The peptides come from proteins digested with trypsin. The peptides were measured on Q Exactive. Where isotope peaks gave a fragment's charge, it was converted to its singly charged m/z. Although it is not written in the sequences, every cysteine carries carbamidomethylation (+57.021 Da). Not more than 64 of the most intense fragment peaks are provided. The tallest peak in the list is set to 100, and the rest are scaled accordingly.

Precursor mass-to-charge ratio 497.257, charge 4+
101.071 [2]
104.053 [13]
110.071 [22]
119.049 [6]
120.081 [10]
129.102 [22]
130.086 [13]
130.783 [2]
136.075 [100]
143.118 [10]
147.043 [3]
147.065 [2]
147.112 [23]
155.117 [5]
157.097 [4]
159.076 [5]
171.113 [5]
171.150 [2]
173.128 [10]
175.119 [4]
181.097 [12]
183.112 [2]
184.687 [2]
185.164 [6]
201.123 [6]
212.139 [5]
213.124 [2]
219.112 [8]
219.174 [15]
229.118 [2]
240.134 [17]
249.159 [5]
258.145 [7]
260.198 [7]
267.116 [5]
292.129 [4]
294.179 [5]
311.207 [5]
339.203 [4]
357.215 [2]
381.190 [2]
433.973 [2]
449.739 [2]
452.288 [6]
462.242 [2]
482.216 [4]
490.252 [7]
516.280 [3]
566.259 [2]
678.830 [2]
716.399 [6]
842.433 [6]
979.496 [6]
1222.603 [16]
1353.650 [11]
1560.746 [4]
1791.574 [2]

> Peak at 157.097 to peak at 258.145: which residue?
The two peaks differ by 101.048; this matches threonine (T), residue mass 101.048.

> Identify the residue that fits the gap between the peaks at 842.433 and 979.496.
The gap comes to 137.063. The residue that fits is histidine (H), residue mass 137.059.

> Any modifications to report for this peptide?
None to report.

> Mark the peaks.
mz,ion
147.112,y1 +K
260.198,y2 +L
842.433,y8
979.496,y9 +H
490.252,y9++
1222.603,y12 +GSV
1353.650,y13 +M
157.097,b2 +VG
258.145,b3 +T
357.215,b4 +V
130.086,y1-NH3
201.123,y4-NH3++
240.134,b3-H2O
339.203,b4-H2O
452.288,b5-H2O
129.102,a2
159.076,int(GT)
381.190,int(GSVH)
104.053,imm M
110.071,imm H
136.075,imm Y

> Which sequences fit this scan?
VGTVIYMGSVHSHEASALK
How sure: very high, 99%

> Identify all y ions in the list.
y1, y2, y8, y9, y12 and y13.

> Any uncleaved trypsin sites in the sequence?
None present.

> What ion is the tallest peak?
m/z 136.075 corresponds to imm Y, i.e. the immonium ion of tyrosine.

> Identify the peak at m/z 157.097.
m/z 157.097 = b2; the first 2 residues (VG), charge 1+.